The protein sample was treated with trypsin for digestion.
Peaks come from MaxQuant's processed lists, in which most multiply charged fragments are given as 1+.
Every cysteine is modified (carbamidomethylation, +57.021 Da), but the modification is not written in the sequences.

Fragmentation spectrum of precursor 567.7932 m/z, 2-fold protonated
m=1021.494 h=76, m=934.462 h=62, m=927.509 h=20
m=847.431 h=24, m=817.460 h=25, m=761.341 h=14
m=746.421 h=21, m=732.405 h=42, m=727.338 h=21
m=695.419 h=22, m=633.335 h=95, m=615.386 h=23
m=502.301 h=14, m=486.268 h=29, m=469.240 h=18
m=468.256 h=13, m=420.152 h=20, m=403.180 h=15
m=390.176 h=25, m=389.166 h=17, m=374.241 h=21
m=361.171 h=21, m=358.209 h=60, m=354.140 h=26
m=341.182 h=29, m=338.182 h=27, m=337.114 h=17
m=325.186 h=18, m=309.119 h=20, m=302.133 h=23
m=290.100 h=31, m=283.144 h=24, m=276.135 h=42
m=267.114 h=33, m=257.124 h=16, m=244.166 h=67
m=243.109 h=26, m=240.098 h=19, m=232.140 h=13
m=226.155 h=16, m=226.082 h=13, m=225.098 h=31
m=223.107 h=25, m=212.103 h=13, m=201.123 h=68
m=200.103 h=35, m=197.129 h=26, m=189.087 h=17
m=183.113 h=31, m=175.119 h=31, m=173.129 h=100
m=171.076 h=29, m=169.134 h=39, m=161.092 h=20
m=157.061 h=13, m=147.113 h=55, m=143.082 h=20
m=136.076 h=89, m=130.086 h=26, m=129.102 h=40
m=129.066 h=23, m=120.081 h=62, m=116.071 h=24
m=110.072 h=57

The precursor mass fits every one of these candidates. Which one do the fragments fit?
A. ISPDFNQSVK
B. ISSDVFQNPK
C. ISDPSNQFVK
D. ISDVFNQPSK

Answer: B

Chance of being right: 99%
Peak labels: y1 = 147.11; y2 = 244.17; y3 = 358.21; y4 = 486.27; y5 = 633.34; y6 = 732.41; y7 = 847.43; y8 = 934.46; y9 = 1021.49; b2 = 201.12; b4 = 403.18; y1-18 = 129.10; y1-17 = 130.09; y2-18 = 226.16; y3-17 = 341.18; y4-18 = 468.26; y4-17 = 469.24; b2-18 = 183.11; a2 = 173.13; internal NP = 212.10; internal QN = 243.11; internal FQ = 276.14; internal SSD = 290.10; internal SDV = 302.13; internal SSDV = 389.17; internal FQN = 390.18; immonium F = 120.08